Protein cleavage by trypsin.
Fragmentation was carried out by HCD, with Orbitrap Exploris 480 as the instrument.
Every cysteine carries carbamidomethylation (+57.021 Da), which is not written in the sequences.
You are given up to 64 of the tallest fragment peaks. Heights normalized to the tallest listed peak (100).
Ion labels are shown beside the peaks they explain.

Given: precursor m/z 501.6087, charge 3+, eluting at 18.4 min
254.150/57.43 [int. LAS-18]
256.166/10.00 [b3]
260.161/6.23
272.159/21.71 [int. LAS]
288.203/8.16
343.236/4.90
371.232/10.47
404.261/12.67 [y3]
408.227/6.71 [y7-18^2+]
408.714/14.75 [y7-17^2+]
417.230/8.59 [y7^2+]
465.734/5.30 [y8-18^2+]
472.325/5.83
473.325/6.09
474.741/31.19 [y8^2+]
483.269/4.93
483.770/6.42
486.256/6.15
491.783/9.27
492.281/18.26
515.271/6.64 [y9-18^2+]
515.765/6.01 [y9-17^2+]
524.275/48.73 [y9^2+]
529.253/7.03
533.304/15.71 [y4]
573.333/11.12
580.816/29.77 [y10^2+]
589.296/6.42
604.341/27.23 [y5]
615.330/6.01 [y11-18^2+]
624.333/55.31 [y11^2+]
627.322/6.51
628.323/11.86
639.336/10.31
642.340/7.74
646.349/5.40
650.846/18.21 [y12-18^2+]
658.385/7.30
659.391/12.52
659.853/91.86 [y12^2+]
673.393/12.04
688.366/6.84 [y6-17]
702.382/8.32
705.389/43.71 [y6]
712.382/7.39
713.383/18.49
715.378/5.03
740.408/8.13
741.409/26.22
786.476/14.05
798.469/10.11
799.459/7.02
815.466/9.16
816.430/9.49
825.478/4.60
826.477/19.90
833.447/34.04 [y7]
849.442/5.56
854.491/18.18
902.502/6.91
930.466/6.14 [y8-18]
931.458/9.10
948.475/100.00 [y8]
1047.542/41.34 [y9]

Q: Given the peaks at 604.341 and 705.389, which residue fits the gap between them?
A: Gap of 101.048 observed, consistent with residue mass 101.048 for threonine (T).

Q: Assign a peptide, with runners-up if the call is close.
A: ALASLVDQTAETKR
Estimated confidence: very strong
Next best: none

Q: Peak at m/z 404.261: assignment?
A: The ion at m/z 404.261 is y3, corresponding to the last 3 residues (TKR), charge 1+.

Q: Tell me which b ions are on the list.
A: b3.